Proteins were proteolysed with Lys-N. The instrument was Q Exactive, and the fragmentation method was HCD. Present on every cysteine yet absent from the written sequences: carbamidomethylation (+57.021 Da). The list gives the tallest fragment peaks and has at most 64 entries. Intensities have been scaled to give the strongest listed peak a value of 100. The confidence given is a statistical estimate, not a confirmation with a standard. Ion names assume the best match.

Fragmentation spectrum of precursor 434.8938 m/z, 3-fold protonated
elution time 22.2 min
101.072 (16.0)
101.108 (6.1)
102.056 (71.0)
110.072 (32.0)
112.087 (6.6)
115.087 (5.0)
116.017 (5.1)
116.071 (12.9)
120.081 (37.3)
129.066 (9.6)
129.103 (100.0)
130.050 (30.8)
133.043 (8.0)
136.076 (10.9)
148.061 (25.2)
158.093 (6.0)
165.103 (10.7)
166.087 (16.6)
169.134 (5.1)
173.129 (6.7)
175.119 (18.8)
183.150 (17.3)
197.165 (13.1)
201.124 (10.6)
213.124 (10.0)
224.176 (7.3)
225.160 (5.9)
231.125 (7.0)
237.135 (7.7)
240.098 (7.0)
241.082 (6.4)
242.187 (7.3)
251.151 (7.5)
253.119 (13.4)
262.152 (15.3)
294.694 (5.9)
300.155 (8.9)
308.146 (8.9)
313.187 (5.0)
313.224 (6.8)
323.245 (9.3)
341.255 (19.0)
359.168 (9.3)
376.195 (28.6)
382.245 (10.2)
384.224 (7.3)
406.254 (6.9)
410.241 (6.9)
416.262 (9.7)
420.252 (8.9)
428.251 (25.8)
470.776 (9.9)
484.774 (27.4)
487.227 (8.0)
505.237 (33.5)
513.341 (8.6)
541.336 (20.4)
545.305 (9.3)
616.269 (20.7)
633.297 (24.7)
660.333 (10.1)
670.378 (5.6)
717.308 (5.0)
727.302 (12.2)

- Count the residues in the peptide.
  Residues: 11.

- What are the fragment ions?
  102.06 [imm. E] | 505.24 [y4] | 376.20 [y3] | 428.25 [b4] | 633.30 [y5] | 616.27 [y5-17] | 541.34 [b5] | 175.12 [y1] | 101.07 [imm. Q] | 262.15 [y2] | 359.17 [y3-17] | 308.15 [y5-18(2+)] | 300.16 [internal LAD] | 513.34 [a5] | 487.23 [y4-18] | 242.19 [b2] | 224.18 [b2-18] | 410.24 [b4-18] | 313.22 [b3] | 112.09 [imm. R-17] | 101.11 [a1] | 158.09 [y1-17] | 225.16 [b2-17] | 670.38 [b6]

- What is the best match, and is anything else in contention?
  KLADLEQENSR (prob. 0.99)

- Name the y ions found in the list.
  y1, y2, y3, y4 and y5.